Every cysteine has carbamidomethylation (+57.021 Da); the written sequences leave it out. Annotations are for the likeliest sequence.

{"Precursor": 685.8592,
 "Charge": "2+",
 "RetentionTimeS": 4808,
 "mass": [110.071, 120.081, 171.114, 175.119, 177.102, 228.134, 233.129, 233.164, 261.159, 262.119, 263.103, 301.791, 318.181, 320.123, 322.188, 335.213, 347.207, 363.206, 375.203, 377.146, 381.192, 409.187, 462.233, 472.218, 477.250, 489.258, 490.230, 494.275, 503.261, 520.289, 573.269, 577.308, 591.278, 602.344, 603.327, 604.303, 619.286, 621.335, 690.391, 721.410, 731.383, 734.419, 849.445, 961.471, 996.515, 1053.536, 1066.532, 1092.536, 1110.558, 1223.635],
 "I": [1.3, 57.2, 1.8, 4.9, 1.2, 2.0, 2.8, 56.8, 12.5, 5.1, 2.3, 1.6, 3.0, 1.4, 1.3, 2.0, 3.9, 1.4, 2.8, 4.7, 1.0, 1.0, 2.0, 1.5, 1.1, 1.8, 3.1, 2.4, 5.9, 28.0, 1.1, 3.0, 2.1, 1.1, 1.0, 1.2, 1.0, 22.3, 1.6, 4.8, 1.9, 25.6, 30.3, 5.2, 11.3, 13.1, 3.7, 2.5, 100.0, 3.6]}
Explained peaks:
120.08	imm F
171.11	int(LG)
175.12	y1
228.13	int(LGG)
233.16	a2
261.16	b2
262.12	int(GGF)
263.10	int(FD)
318.18	b3
320.12	int(GFD)
322.19	y2
347.21	a4
375.20	b4
377.15	int(GGFD)
503.26	y4-NH3
520.29	y4
603.33	y5-H2O
604.30	y5-NH3
619.29	b6-H2O
621.34	y5
734.42	y6
849.45	y7
996.52	y8
1053.54	y9
1110.56	y10
1223.64	y11
Match: FLGGFDLTPTFR
Est. probability: 0.99
Mods: none
Elemental formula: C66H95N15O17
Cleavages seen: 10 of 11
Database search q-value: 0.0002
Species: Sordaria macrospora
Residues whose order the peaks leave open: P9-T10

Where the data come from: This sample is of Sordaria macrospora origin. Experimental condition: strain: R19027 (wild type); genotype: wild type; genome: PRJNA391581; material: mycelium; time: 7 days; medium: BMM liquid medium; method: trypsin digestion, pH 8. Proteins were cut into peptides with trypsin.